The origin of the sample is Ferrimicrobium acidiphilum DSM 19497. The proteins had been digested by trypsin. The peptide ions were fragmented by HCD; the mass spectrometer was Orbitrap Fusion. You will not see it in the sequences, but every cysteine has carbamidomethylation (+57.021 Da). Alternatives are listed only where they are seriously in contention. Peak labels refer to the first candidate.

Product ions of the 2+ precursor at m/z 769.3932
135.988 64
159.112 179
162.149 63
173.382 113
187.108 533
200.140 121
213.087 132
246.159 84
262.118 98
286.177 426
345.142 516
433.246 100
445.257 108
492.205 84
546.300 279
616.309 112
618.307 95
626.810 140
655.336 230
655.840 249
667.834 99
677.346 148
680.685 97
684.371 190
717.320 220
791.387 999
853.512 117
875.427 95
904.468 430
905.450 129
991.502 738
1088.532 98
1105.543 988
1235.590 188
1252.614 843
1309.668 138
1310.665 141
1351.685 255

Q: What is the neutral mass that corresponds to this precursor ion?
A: 1536.772 Da, i.e. (m/z − 1.00728) × 2.

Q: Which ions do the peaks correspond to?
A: 246.159: y2, 445.257: y4, 546.300: y5, 677.346: y6, 791.387: y7, 904.468: y8, 991.502: y9, 1105.543: y10, 1252.614: y11, 626.810: y11++, 1351.685: y12, 187.108: b2, 286.177: b3, 433.246: b4, 1235.590: y11-NH3, 667.834: y12-NH3++, 616.309: b6-H2O, 159.112: a2, 262.118: FN internal

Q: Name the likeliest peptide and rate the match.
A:
1. SVVFNSINMTQAAR: 0.99

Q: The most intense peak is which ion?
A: The peak at m/z 791.387 is assigned to y7, which represents the last 7 residues (NMTQAAR), charge 1+.